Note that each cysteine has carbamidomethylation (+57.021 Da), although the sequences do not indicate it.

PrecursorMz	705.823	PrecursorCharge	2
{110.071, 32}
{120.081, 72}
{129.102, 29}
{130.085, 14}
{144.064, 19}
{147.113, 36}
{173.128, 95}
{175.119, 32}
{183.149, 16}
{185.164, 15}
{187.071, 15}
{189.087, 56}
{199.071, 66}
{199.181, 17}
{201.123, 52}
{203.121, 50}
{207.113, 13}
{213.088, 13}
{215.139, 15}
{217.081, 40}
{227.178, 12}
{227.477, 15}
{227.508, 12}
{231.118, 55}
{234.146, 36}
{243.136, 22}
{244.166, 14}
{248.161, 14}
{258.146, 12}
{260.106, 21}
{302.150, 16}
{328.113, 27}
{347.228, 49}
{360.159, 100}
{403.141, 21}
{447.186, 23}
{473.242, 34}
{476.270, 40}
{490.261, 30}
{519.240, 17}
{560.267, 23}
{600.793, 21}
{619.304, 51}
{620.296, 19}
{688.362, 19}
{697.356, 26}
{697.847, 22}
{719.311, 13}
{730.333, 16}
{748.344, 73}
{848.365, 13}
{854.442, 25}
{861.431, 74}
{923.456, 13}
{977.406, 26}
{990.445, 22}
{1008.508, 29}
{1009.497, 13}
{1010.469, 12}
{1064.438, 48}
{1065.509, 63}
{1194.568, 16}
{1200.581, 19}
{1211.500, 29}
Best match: DTEGFLEENQTK (confidence 99%)
Matched intensity: 40%; From protein: Microtubule actin crosslinking factor 1 (MACF1, A0AAA9T0L5); Taxon: Bos taurus; Precursor neutral mass: 1409.631 Da; Residues the ladder does not order: D1-T2, N9-Q10
Peak identities: immonium F = 120.08; y1-H2O = 129.10; y1-NH3 = 130.09; y1 = 147.11; a2 = 189.09; b2-H2O = 199.07; b2 = 217.08; y2 = 248.16; b3-H2O = 328.11; b4 = 403.14; y4-NH3 = 473.24; y4 = 490.26; internal-FLEE = 519.24; y5 = 619.30; y6-H2O = 730.33; y6 = 748.34; y7 = 861.43; y8 = 1008.51; y9 = 1065.51; y10 = 1194.57

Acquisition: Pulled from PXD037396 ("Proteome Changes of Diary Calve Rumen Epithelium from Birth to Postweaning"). Material from Bos taurus was analysed. Sample conditions: strain: Holstein; material: rumen epithelium. The protein sample was treated with trypsin for digestion. Fragmentation was carried out by HCD, with Q Exactive HF as the instrument.